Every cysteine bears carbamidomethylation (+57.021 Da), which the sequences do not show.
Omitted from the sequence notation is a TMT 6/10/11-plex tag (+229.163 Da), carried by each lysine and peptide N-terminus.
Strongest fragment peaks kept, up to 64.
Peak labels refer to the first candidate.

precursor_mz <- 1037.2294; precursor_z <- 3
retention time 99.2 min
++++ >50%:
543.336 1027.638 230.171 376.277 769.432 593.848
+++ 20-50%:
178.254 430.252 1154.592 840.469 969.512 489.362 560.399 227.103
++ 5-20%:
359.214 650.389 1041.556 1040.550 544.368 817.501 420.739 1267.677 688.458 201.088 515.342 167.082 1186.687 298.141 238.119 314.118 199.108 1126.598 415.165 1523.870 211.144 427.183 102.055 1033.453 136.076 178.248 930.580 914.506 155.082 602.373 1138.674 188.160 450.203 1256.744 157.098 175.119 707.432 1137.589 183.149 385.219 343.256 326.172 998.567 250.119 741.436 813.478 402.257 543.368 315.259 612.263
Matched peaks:
m/z 102.055: E immonium
m/z 183.149: LP-CO internal
m/z 199.108: PE-CO internal
m/z 201.088: EA internal
m/z 211.144: LP internal
m/z 227.103: PE internal
m/z 230.171: tag ion
m/z 298.141: PEA internal
m/z 359.214: b(1)
m/z 376.277: y(1)
m/z 402.257: a(2)
m/z 427.183: PEAE internal
m/z 430.252: b(2)
m/z 489.362: y(2)
m/z 515.342: a(3)
m/z 543.336: b(3)
m/z 543.368: y(3)-NH3
m/z 560.399: y(3)
m/z 612.263: PEAEAN internal
m/z 688.458: y(4)
m/z 741.436: a(5)
m/z 769.432: b(5)
m/z 817.501: y(5)
m/z 840.469: b(6)
m/z 930.580: y(6)
m/z 969.512: b(7)
m/z 1027.638: y(7)
m/z 1040.550: b(8)
m/z 1041.556: b(8)+i
m/z 1126.598: y(19)-H2O²⁺
m/z 1138.674: y(8)-NH3
m/z 1154.592: b(9)
m/z 1256.744: y(9)
m/z 1267.677: b(10)
m/z 1523.870: y(12)-CH4SO
Proposed peptide: EALPEAEANLPSAPSM[Oxidation]TQPLEQALK
Probability correct: 99%
Not ruled out: none
Modified residues: oxidation on M16
Chemical formula: C130[13C]8H227N31[15N]2O45S
Calculated mass: 3108.6419 Da
Explained intensity: 71%
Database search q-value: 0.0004
Protein: Prokaryotic membrane lipoprotein lipid attachment site profile (Dhaf_4875, B8G0D3)
Protein's organism: Desulfitobacterium hafniense
Observed mass: 3108.666 Da
Residues whose order the peaks leave open: P4-E5, P11-M16, T17-Q18

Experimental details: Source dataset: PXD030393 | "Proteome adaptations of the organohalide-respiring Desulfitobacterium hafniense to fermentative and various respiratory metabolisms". Organism of origin: Desulfitobacterium hafniense DCB-2. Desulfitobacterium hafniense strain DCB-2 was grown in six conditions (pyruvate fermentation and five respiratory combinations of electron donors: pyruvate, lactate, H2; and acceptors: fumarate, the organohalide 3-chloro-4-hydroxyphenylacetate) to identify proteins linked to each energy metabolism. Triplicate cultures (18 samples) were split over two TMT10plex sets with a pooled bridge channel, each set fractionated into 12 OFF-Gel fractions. Conditions of this sample: strain: DCB-2; material: cells; extract: OFF-Gel peptide fraction; fraction: 01. The protein sample was treated with trypsin for digestion. Acquired on Orbitrap Fusion Lumos with HCD.